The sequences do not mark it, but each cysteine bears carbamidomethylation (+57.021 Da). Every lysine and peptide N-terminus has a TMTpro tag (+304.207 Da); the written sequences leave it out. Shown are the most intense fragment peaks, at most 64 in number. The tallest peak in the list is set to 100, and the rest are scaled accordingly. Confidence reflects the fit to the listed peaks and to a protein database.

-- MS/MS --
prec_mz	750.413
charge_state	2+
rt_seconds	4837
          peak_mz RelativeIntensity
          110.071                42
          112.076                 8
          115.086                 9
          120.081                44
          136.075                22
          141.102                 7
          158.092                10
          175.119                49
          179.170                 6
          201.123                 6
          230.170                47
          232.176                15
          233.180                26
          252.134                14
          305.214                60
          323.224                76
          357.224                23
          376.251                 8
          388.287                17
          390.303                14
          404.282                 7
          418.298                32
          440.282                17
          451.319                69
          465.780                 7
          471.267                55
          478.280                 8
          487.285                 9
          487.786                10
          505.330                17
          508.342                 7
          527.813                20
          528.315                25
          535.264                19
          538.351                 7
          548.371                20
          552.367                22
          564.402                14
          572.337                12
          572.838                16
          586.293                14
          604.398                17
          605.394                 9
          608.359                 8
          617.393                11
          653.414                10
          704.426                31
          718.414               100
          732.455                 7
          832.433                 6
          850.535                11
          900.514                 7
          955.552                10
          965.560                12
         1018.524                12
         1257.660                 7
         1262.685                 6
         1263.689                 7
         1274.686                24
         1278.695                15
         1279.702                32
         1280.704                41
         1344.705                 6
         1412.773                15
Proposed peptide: LSVFVN[Deamidated]NM[Oxidation]VR
Conf.: near certain, 99%
Other contenders: nothing close
Mods: deamidation on N6 and oxidation on M8
Monoisotopic mass: 1498.8138 Da
Source protein: Cathepsin F (CTSF, Q9UBX1)
Residues: 208-217
Species: Homo sapiens
Neutral mass: 1498.811 Da
Order not shown by the fragments: F4-V5, N7-V9
Matched peaks:
120.08	imm F
158.09	y1-NH3+
175.12	y1+
305.21	intact tag
357.22	y3-CH4SO+
390.30	a1+
418.30	b1+
471.27	y4-CH4SO+
505.33	b2+
535.26	y4+
586.29	y5-CH4SO+
604.40	b3+
718.41	parent-CH4SO++
832.43	y7-CH4SO+
850.54	b5+
965.56	b6+
1018.52	y9-CH4SO+

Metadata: The sample was taken from Homo sapiens. Digested with trypsin. Mass spectrometer Orbitrap Exploris 480, fragmentation HCD.